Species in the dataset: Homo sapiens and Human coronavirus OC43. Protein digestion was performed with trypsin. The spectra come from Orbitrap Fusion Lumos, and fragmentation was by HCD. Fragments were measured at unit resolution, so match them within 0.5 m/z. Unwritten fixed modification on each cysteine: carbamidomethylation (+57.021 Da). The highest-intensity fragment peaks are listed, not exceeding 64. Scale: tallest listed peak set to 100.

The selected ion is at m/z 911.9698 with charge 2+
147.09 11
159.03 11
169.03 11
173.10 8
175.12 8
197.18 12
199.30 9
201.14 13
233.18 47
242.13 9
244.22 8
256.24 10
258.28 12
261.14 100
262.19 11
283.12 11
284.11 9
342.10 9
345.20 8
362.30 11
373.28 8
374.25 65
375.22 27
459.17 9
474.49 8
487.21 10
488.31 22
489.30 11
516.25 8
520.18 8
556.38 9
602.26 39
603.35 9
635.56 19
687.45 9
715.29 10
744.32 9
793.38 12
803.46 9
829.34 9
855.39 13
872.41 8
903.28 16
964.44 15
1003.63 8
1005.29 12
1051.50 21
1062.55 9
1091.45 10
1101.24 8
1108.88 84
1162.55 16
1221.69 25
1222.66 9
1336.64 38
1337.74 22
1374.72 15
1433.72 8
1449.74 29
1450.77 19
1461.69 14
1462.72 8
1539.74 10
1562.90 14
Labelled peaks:
* 261.14 = y2 or b2
* 374.25 = b3
* 233.18 = a2
* 602.26 = b5
* 1336.64 = y13
* 1449.74 = y14
* 375.22 = y3
* 1221.69 = y12
* 1337.74 = y13 isotope
* 488.31 = y4
* 1051.50 = y10
* 1450.77 = y14 isotope
* 903.28 = precursor-H2O(2+)
* 964.44 = y9
* 1562.90 = y15 or b15
* 793.38 = y7
* 147.09 = y1
* 715.29 = b6
* 487.21 = b4
* 687.45 = a6
* 603.35 = b5 isotope
* 1222.66 = y12 isotope
* 244.22 = y2-NH3
Hits: {"PYIIDLGSGNGTFLNNK": "99%"}
Monoisotopic mass: 1821.9261 Da
Mass error: -0.6 ppm
Share of listed intensity explained: 54%
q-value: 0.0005
Source protein: Smad nuclear-interacting protein 1 (SNIP1, Q8TAD8)
Location: 326-342
Observed mass: 1821.925 Da
Order taken from the database: P1-I3, G9-N10, G11-F13